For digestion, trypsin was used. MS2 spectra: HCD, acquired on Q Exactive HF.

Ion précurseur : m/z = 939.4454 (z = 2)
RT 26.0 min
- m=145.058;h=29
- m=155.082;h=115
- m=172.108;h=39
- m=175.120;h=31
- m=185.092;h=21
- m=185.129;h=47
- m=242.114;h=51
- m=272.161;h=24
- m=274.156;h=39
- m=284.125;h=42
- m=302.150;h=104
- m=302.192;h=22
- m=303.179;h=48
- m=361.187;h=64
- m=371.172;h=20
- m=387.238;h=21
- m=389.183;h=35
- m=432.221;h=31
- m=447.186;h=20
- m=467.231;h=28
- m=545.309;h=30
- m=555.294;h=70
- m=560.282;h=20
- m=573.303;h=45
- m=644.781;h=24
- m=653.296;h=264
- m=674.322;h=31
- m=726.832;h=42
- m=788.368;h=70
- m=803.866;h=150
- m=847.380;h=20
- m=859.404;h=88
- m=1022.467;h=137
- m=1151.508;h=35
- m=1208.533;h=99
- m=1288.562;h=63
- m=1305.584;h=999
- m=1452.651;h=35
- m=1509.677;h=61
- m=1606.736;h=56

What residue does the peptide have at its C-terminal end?
Arginine, symbol R.

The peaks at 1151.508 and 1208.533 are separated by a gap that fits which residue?
The residue matching the gap of 57.025 is glycine (G), residue mass 57.021.

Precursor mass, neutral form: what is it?
It is 1876.876 Da, since (m/z − 1.00728) × 2 gives that value.

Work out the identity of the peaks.
int(PG) (155.082); y1 (175.120); int(SP) (185.092); b2 (185.129); int(SPG) (242.114); b3 (272.161); int(PGE) (284.125); int(PGF) (302.150); y2 (303.179); int(SPGF) (389.183); y3 (432.221); int(PGEY) (447.186); a6 (545.309); b6-H2O (555.294); y4 (560.282); b6 (573.303); y11-NH3^2 (644.781); y11^2 (653.296); y5 (674.322); y12^2 (726.832); y6 (788.368); y14^2 (803.866); y15^2 (847.380); y7 (859.404); y8 (1022.467); y9 (1151.508); y10 (1208.533); y11-NH3 (1288.562); y11 (1305.584); y12 (1452.651); y13 (1509.677); y14 (1606.736)

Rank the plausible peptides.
{"LASPGFPGEYANNQEQR": 0.99}